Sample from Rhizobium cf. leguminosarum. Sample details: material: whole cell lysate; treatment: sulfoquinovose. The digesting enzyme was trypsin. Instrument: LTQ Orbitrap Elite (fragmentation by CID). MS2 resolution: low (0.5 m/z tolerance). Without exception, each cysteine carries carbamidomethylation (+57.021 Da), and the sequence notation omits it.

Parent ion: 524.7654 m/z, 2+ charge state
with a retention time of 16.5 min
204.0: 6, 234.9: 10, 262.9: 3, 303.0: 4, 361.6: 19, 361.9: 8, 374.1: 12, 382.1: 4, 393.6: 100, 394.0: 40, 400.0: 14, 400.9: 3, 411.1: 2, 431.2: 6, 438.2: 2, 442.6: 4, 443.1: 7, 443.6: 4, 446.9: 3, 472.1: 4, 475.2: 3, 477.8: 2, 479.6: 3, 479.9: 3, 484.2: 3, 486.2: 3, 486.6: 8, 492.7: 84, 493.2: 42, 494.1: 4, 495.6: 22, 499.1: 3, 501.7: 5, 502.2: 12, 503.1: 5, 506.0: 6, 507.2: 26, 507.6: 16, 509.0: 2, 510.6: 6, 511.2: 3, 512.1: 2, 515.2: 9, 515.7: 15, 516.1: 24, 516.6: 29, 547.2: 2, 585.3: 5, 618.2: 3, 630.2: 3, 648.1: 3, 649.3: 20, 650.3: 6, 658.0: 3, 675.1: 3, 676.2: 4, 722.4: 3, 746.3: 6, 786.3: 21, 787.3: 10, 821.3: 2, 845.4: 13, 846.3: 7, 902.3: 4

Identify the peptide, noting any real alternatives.
YVHM[+15.9949]AGAVGK
Confidence: 0.99

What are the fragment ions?
y2 +GK 204.0
y3 +V 303.0
y4 +A 374.1
y5 +G 431.2
y6 +A 502.2
y7 +M[+15.9949] 649.3
y8 +H 786.3
y8++ 393.6
b2 +YV 262.9
b3 +H 400.0
b4 +M[+15.9949] 547.2
b5 +A 618.2
b6 +G 675.1
b7 +A 746.3
b8 +V 845.4
b9 +G 902.3
b3-H2O 382.1
a2 234.9
p-H2O++ 515.7
b3 M+1 400.9
y7 M+1 650.3
y8 M+1 787.3
b8 M+1 846.3